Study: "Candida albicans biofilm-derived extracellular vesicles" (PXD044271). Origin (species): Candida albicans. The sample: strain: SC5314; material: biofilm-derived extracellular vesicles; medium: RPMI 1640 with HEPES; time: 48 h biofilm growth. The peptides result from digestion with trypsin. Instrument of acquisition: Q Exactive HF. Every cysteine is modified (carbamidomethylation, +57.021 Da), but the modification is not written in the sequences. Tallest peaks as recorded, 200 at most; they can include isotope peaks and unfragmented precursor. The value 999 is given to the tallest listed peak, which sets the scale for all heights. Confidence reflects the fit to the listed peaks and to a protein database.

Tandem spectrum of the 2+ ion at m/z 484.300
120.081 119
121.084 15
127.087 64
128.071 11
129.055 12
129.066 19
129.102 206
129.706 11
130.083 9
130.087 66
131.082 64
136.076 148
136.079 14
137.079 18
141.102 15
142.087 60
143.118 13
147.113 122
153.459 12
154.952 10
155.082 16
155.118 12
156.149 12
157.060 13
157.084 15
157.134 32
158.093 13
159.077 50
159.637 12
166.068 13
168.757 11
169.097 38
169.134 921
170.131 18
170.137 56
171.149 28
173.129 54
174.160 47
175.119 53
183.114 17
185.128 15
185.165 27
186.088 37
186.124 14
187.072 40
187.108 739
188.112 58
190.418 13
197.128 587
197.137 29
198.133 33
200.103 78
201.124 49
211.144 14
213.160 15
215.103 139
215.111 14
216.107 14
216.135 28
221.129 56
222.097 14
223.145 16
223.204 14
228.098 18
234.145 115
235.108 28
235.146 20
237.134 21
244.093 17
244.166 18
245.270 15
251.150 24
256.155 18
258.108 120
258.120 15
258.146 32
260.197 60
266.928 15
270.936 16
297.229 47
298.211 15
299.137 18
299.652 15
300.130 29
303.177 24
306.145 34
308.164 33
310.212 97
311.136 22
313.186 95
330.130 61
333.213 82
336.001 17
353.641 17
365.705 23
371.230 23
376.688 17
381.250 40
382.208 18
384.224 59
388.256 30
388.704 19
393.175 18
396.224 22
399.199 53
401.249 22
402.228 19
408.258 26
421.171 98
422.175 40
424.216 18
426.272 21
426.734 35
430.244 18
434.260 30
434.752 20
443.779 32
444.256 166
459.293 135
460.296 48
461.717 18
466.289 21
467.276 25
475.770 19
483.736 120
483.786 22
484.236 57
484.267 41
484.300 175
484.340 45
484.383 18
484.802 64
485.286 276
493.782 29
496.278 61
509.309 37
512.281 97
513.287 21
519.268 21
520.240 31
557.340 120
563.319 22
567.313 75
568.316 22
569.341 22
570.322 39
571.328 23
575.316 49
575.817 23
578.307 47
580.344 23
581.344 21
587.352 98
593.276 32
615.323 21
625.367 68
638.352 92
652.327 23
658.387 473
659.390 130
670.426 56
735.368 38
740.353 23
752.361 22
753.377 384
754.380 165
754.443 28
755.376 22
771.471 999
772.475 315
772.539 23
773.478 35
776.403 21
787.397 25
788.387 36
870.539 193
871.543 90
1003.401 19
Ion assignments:
147.113 y1 +K
260.197 y2 +I
388.256 y3 +Q
459.293 y4 +A
587.352 y5 +Q
658.387 y6 +A
771.471 y7 +I
870.539 y8 +V
197.128 b2 +PV
310.212 b3 +I
381.250 b4 +A
509.309 b5 +Q
580.344 b6 +A
129.102 y1-H2O
130.087 y1-NH3
371.230 y3-NH3
570.322 y5-NH3
754.443 y7-NH3
563.319 b6-NH3
169.134 a2
484.300 parent^2
157.134 internal IA-CO
185.128 internal IA
185.165 internal VI-CO
200.103 internal AQ
213.160 internal VI
313.186 internal IAQ
384.224 internal IAQA
399.199 internal AQAQ
170.137 a2+i
198.133 b2+i
460.296 y4+i
484.802 parent^2+i
571.328 y5-NH3+i
659.390 y6+i
772.475 y7+i
773.478 y7+2i
871.543 y8+i
Likeliest peptide: PVIAQAQIK
ID confidence: 99%
Calculated monoisotopic mass: 966.5862 Da
Explained intensity: 47%
Protein match: Argininosuccinate synthase (ARG1, A0A1D8PRR5)
Organism: Candida albicans
Measured neutral mass: 966.585 Da
Stretches of unproven order: none